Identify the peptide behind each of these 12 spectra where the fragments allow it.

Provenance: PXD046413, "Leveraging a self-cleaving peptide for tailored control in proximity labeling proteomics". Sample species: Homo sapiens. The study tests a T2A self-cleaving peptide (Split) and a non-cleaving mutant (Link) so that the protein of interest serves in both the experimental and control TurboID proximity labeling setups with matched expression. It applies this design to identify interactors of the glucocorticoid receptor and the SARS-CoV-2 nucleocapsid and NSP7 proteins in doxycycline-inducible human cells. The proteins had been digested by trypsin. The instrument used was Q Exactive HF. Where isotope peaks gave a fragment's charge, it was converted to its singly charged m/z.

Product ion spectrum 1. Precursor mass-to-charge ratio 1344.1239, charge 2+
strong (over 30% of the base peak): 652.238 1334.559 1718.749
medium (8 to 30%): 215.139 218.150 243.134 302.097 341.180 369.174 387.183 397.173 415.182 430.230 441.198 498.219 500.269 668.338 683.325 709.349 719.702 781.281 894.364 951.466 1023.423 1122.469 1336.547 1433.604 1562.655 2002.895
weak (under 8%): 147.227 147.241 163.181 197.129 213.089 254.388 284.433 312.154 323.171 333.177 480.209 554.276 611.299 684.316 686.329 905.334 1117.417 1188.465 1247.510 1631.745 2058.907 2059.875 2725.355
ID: LEGDLTGPSVGVEVPDVELEC[+119.0041]PDAK
Reliability: 0.40
Alternative assignments: nothing close
Neutral mass: 2686.233 Da
Peak identities:
218.150: y2
333.177: y3
430.230: y4
652.238: y5
781.281: y6
894.364: y7
1023.423: y8
1122.469: y9
1334.559: y11
1433.604: y12
1562.655: y13
1718.749: y15
2058.907: y19
243.134: b2
415.182: b4
686.329: b7
397.173: b4-H2O
611.299: b6-H2O
668.338: b7-H2O
951.466: b10-H2O
215.139: a2
387.183: a4
197.129: int. VP
302.097: int. EGD
312.154: int. VPD
341.180: int. GPSV
441.198: int. EVPD
554.276: int. PDVEL
683.325: int. PDVELE

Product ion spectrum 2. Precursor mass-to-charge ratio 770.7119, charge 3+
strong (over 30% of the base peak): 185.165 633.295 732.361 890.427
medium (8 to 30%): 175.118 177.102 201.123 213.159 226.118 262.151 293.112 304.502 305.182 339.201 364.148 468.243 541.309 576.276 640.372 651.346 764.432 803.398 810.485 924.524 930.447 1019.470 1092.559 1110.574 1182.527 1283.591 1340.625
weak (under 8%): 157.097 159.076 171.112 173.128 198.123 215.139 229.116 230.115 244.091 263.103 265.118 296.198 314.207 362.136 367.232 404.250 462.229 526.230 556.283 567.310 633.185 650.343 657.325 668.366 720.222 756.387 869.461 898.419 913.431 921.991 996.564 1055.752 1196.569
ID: LGSFESVHLGSPC[+119.0041]LLEALYR
Reliability: 0.40
Alternative assignments: nothing close
Neutral mass: 2309.114 Da
Peak identities:
175.118: y1
651.346: y5
764.432: y6
1196.569: y9
1283.591: y10
1340.625: y11
171.112: b2
930.447: b17²⁺
633.295: y10-H2O²⁺
364.148: int. SFE

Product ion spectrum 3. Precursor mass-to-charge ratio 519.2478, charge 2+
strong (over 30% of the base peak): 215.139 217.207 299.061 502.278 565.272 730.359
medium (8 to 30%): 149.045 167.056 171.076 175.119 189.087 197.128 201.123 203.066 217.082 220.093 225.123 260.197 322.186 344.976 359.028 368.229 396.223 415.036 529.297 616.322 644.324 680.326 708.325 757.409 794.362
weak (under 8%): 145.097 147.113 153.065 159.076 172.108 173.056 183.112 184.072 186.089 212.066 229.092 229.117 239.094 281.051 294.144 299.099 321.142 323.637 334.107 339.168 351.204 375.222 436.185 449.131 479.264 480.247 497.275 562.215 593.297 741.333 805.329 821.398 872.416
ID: TDLDAM(ox)DIK
Reliability: 0.70
Alternative assignments: nothing close
Neutral mass: 1036.481 Da
Peak identities:
147.113: y1
260.197: y2
375.222: y3
593.297: y5
708.325: y6
821.398: y7
217.082: b2
529.297: y5-CH4SO
644.324: y6-CH4SO
757.409: y7-CH4SO
189.087: a2

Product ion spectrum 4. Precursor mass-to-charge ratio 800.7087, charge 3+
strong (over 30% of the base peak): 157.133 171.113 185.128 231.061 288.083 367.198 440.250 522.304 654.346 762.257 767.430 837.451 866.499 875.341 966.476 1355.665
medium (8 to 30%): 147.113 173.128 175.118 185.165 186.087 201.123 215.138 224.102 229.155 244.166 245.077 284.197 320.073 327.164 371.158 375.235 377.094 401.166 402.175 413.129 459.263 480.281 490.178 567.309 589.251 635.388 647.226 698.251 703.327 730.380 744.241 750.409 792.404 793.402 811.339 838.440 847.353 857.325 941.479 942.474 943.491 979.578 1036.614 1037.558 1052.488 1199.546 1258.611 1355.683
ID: AVPTGDM[+15.9949]EDLPC[+119.0041]GLVLSSIGYK
Reliability: 0.40
Alternative assignments: nothing close
Neutral mass: 2399.104 Da
Peak identities:
147.113: y1
367.198: y3
480.281: y4
567.309: y5
654.346: y6
767.430: y7
866.499: y8
979.578: y9
1258.611: y11
1355.665: y12
171.113: b2
750.409: y7-NH3
371.158: int. PTGD
377.094: int. PC[+119.0041]G
490.178: int. LPC[+119.0041]G
589.251: int. PC[+119.0041]GLV

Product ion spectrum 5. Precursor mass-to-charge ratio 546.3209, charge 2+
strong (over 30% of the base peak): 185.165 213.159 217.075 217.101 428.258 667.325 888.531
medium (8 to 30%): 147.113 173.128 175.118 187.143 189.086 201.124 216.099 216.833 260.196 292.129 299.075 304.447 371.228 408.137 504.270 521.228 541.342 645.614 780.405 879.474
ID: VLVLYDELK
Reliability: 0.50
Alternative assignments: VLVLYDEIK [0.50]
Neutral mass: 1090.627 Da
Peak identities, assuming the first:
147.113: y1
260.196: y2
504.270: y4
667.325: y5
780.405: y6
879.474: y7
213.159: b2
371.228: y3-H2O
185.165: a2
408.137: int. YDE

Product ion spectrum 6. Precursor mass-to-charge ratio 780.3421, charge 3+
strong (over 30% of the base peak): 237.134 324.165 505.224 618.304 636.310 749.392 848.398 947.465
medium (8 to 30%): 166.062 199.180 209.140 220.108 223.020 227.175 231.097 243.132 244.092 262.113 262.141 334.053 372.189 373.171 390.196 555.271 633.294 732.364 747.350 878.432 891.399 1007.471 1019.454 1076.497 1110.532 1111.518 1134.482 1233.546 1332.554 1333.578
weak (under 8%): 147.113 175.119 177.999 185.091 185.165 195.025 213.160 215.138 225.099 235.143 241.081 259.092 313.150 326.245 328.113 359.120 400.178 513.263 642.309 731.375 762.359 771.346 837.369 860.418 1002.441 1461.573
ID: VHSPSGALEEC[+119.0041]YVTEIDQDK
Reliability: 0.40
Alternative assignments: nothing close
Neutral mass: 2338.004 Da
Peak identities:
147.113: y1
262.141: y2
390.196: y3
505.224: y4
618.304: y5
747.350: y6
848.398: y7
947.465: y8
1110.532: y9
1332.554: y10
1461.573: y11
237.134: b2
324.165: b3
636.310: b7
749.392: b8
878.432: b9
1007.471: b10
372.189: y3-H2O
373.171: y3-NH3
731.375: b8-H2O
860.418: b9-H2O
209.140: a2
185.091: int. SP
215.138: int. LE-CO
225.099: int. HS
231.097: int. TE
241.081: int. EE-H2O
243.132: int. LE
244.092: int. DQ
259.092: int. EE
313.150: int. PSGA
359.120: int. DQD

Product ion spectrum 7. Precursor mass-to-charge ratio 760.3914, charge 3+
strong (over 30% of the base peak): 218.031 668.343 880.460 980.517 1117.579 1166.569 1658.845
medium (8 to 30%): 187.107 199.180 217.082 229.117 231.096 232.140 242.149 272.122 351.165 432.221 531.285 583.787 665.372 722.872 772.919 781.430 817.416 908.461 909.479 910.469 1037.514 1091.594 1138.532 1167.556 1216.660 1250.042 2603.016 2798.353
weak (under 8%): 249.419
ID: no confident match
Neutral mass: 2278.152 Da

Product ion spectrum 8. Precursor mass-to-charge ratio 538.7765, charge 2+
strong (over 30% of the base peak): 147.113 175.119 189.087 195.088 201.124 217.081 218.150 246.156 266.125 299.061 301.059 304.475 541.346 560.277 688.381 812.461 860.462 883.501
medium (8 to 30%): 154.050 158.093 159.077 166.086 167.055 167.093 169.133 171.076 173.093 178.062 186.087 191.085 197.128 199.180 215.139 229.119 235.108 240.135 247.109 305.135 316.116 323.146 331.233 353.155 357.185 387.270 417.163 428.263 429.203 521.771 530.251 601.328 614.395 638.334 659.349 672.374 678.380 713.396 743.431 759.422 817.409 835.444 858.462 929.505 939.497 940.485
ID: SETAEDIIAK
Reliability: 0.99
Alternative assignments: nothing close
Modifications: none
Calculated mass: 1075.5397 Da
Precursor mass error: -1.2 ppm
Backbone bonds with an ion: 6 of 9
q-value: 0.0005
From protein: Lymphoid-specific helicase (HELLS, Q9NRZ9)
Location: 421-430
Protein's organism: Homo sapiens
Neutral mass: 1075.538 Da
Cleavage: one end was not made by the enzyme
Order not shown by the fragments: S1-E2, E5-I7
Peak identities:
147.113: y1
218.150: y2
331.233: y3
688.381: y6
759.422: y7
860.462: y8
217.081: b2
201.124: y2-NH3
189.087: a2
316.116: int. AED
417.163: int. TAED

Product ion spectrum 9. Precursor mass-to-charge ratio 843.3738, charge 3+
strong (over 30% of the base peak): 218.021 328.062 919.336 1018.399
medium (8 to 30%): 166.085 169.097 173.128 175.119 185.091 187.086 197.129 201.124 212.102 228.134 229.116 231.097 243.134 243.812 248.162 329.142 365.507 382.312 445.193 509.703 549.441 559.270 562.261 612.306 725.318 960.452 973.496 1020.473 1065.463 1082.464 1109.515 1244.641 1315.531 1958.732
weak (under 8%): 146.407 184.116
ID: RDDSNESDVVESLDEIYHTGTF
Reliability: 0.90
Alternative assignments: nothing close
Modifications: none
Calculated mass: 2527.0987 Da
Precursor mass error: +0.4 ppm
Backbone bonds with an ion: 6 of 21
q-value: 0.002
From protein: Lon protease homolog, mitochondrial (LONP1, P36776)
Location: 170-191
Protein's organism: Homo sapiens
Neutral mass: 2527.100 Da
Cleavage: one end was not made by the enzyme
Order not shown by the fragments: R1-D8, V10-L13, D14-I16, H18-T21
Peak identities:
166.085: y1
562.261: y5
725.318: y6
1082.464: y9
919.336: b8
1018.399: b9
509.703: b9²⁺
1315.531: b12-H2O
445.193: int. ESLD

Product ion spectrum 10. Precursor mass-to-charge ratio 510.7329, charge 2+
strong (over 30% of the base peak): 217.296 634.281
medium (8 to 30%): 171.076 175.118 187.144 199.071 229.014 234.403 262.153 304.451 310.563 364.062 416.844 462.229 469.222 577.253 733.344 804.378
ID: TVDAGEEGSR
Reliability: 0.65
Alternative assignments: nothing close
Neutral mass: 1019.451 Da
Peak identities:
175.118: y1
262.153: y2
577.253: y5
634.281: y6

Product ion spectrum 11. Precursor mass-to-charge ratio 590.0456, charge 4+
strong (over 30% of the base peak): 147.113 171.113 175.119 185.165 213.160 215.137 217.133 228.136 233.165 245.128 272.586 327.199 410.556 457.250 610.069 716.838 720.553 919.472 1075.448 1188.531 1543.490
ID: LGEINVIGEPFLNVNC[+119.0041]EHIK
Reliability: 0.35
Alternative assignments: nothing close
Neutral mass: 2356.153 Da
Peak identities:
147.113: y1
716.838: y11²⁺
171.113: b2
327.199: int. INV

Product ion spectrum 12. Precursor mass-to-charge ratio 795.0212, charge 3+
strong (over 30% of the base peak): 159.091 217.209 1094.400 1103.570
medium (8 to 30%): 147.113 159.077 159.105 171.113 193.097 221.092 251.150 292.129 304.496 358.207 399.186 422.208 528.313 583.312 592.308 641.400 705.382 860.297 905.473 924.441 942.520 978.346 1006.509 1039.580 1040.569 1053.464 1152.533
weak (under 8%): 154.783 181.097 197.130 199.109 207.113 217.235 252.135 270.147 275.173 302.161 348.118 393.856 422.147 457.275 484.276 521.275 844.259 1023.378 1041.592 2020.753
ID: HLC[+119.0041]GDTNYAWPTAEIAVM[+15.9949]GAK
Reliability: 0.35
Alternative assignments: nothing close
Neutral mass: 2382.042 Da
Peak identities:
147.113: y1
275.173: y3
422.208: y4
521.275: y5
592.308: y6
905.473: y9
1006.509: y10
1103.570: y11
251.150: b2
860.297: b7
1023.378: b8
1094.400: b9
358.207: y4-CH4SO
457.275: y5-CH4SO
528.313: y6-CH4SO
641.400: y7-CH4SO
942.520: y10-CH4SO
1039.580: y11-CH4SO
422.147: b7-NH3²⁺
171.113: int. AV
181.097: int. PT-H2O
199.109: int. PT
252.135: int. PTA-H2O
270.147: int. PTA
399.186: int. PTAE
159.091: W immonium